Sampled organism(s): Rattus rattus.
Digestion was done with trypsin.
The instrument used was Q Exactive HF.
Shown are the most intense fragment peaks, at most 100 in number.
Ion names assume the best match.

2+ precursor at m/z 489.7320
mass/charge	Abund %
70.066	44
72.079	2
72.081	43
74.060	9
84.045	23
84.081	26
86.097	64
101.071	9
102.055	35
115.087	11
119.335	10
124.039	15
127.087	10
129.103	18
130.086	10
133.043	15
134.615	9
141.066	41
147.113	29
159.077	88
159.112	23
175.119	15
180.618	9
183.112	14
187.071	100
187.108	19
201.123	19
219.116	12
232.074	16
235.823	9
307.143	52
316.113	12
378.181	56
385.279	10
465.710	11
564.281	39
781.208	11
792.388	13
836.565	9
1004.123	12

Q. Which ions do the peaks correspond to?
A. y1 +K = 147.113 | y2 +C[Carbamidomethyl] = 307.143 | y3 +A = 378.181 | y5 +SV = 564.281 | y7 +EV = 792.388 | b2 +GE = 187.071 | b3 +E = 316.113 | y1-H2O = 129.103 | y1-NH3 = 130.086 | a2 = 159.077 | internal VS-CO = 159.112 | internal VS = 187.108 | internal AC[Carbamidomethyl] = 232.074 | immonium V = 72.081 | immonium E-H2O = 84.045 | immonium K-NH3 = 84.081 | immonium E = 102.055 | immonium C(cam) = 133.043

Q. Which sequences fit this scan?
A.
1. GEEVSVAC[Carbamidomethyl]K | high

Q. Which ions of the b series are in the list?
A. b2 and b3.

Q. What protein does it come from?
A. Alpha-2-HS-glycoprotein (Ahsg, P24090, Rattus norvegicus), residues 240 to 248.

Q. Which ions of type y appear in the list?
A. y1, y2, y3, y5 and y7.

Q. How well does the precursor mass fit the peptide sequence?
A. Theoretical m/z 489.7317; mass error +0.7 ppm.